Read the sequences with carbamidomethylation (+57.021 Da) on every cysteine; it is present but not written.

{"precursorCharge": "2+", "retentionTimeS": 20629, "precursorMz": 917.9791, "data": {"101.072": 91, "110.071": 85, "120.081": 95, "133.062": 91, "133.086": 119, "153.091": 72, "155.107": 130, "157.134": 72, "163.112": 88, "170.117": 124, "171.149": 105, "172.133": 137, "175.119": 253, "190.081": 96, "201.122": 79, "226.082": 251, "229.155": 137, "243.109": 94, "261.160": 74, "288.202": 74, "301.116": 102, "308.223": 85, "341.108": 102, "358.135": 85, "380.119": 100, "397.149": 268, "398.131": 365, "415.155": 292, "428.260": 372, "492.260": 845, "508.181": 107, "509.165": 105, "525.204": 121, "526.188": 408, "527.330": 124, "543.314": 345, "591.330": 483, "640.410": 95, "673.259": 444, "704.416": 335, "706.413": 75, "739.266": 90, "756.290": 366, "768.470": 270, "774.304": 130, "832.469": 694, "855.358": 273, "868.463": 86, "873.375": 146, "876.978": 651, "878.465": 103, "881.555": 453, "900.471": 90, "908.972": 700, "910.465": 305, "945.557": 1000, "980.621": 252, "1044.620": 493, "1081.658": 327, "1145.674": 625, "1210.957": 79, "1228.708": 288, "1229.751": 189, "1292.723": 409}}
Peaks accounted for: {"175.119": "y1 +R", "288.202": "y2 +L", "492.260": "y4 +GM(+15.99)", "591.330": "y5 +V", "704.416": "y6 +L", "832.469": "y7 +Q", "945.557": "y8 +I", "1044.620": "y9 +V", "1145.674": "y10 +T", "1292.723": "y11 +F", "243.109": "b2 +QN", "358.135": "b3 +D", "415.155": "b4 +G", "428.260": "y4-CH4SO", "527.330": "y5-CH4SO", "640.410": "y6-CH4SO", "768.470": "y7-CH4SO", "881.555": "y8-CH4SO", "980.621": "y9-CH4SO", "226.082": "b2-NH3", "341.108": "b3-NH3", "397.149": "b4-H2O", "398.131": "b4-NH3", "525.204": "b5-H2O", "526.188": "b5-NH3", "673.259": "b6-NH3", "774.304": "b7-NH3", "873.375": "b8-NH3", "101.072": "a1", "908.972": "p-H2O²⁺", "201.122": "internal TV", "301.116": "internal DGQ", "120.081": "imm F"}
Peptide call: QNDGQFTVIQLVGM(+15.99)LR
P(correct): 0.99
Mods: oxidation on M14; Formula: C79H131N23O25S; Error: +1.6 ppm; Cleavages seen: 13 of 15

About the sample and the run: The biological source of the sample is Homo sapiens. Sample details: extract: multidrug inhibitor bead kinase enrichment; method: 2 m monolithic silica-C18 column, Q Exactive. Enzyme: trypsin. MS2 fragmentation method: HCD.